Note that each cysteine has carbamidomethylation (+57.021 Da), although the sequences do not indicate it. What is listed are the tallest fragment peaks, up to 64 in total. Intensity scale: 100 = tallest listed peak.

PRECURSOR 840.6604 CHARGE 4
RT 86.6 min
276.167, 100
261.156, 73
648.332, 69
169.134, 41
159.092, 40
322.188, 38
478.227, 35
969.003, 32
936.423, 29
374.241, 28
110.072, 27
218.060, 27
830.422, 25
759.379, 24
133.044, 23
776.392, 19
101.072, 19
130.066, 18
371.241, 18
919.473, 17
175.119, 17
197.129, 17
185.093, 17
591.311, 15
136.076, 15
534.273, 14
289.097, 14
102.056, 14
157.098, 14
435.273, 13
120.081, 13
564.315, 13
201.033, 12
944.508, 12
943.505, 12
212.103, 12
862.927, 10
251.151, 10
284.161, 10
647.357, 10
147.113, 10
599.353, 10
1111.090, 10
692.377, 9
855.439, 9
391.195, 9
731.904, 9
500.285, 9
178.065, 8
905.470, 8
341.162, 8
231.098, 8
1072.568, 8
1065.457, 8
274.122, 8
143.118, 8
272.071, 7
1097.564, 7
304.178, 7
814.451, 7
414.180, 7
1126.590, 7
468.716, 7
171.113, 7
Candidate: ALHLEQYTGLFEQHGLVWATECQGLSDTR (0.99)
Mods: only the fixed ones | Chemical formula: C148H223N41O47S | Monoisotopic mass: 3358.6041 Da | Precursor mass error: +2.5 ppm | Intensity explained: 58% | Cleavages seen: 19 of 28 | Taxon: Homo sapiens | Neutral mass: 3358.612 Da
Peak assignments:
- y2, 276.167
- y6, 648.332
- Imm-W, 159.092
- b3, 322.188
- y4, 478.227
- b17(2+), 969.003
- y8, 936.423
- Imm-H, 110.072
- Imm-C(cam), 133.044
- y7, 776.392
- Imm-Q, 101.072
- b16(2+), 919.473
- y1, 175.119
- y5, 591.311
- Imm-Y, 136.076
- internal-CQ, 289.097
- Imm-E, 102.056
- b4, 435.273
- Imm-F, 120.081
- b5, 564.315
- b15(2+), 862.927
- internal-LH, 251.151
- b6, 692.377
- b7, 855.439
- y3, 391.195
- internal-TE, 231.098
- y9, 1065.457
- internal-GL-28, 143.118
- b19(2+), 1097.564
- b3-18, 304.178
- b10, 1126.590
- y8(2+), 468.716
- internal-GL, 171.113

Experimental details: Origin (species): Homo sapiens. Sample details: strain: U2OS; material: cells; treatment: MG132 (proteasome inhibitor); dose: 10 µM; time: 4 h; medium: DMEM with 10% fetal bovine serum; extract: diGly (K-ε-GG) antibody enrichment; fraction: pool P1. The digest was prepared with trypsin. Spectra were recorded on Q Exactive using HCD fragmentation.